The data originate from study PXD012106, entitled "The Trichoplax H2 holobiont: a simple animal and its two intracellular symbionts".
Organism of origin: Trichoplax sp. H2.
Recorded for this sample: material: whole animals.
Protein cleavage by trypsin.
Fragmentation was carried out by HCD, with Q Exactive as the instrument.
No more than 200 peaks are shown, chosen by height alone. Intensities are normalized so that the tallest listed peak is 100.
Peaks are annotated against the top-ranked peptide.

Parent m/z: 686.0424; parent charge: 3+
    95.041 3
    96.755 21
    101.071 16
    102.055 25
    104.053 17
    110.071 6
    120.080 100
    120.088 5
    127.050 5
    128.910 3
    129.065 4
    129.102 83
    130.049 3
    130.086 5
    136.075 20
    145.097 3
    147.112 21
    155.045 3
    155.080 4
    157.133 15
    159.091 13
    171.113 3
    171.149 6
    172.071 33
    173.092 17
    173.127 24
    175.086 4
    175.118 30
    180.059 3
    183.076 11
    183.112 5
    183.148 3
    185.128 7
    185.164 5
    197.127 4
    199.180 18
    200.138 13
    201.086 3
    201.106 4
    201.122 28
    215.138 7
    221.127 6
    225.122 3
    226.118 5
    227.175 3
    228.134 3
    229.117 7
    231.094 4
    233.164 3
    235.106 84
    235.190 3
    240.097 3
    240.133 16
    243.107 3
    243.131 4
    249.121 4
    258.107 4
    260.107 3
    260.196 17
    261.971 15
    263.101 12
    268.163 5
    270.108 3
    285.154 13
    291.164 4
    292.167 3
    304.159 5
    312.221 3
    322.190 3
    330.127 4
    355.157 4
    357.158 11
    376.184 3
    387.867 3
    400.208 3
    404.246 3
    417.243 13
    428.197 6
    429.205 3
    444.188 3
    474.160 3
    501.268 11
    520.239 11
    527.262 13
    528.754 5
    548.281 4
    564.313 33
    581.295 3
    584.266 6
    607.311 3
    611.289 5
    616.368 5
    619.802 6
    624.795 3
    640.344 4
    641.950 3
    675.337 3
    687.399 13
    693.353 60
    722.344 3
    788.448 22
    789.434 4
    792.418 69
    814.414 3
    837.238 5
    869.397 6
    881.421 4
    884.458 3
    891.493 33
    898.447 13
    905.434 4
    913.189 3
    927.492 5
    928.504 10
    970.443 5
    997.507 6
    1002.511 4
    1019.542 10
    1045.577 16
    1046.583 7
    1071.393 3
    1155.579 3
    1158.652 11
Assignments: 101.071 imm Q, 102.055 imm E, 104.053 imm M, 129.102 y1-18, 130.086 y1-17, 147.112 y1, 155.045 b2-17, 172.071 b2, 260.196 y2, 285.154 b3, 355.157 b4-17, 616.368 y5, 788.448 y7, 881.421 b9-17, 898.447 b9, 1045.577 y10, 1046.583 y10 iso1, 1155.579 b12
First choice: GNLSPMQAVIGSITAQEVLK
P(correct): 0.90
Not ruled out: -
Modifications: none | Elemental formula: C89H154N24O29S | Calculated monoisotopic mass: 2055.1034 Da | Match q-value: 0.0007 | Protein: E1 ubiquitin-activating enzyme (TRIADDRAFT_25768, B3RWM5) | Residues: 349-368 | Neutral mass: 2055.105 Da | Order not fixed by the main ion series: G1-N2, S4-V9, G11-S12, T14-A15, Q16-V18
Probable co-eluting peptide: DFKEKDFEQVVEFIER/3 at m/z 686.68, with 175.118 y1, 263.101 b2, 304.159 y2, 417.243 y3, 520.239 b4, 564.313 y4, 693.353 y5, 792.418 y6, 891.493 y7, 1019.542 y8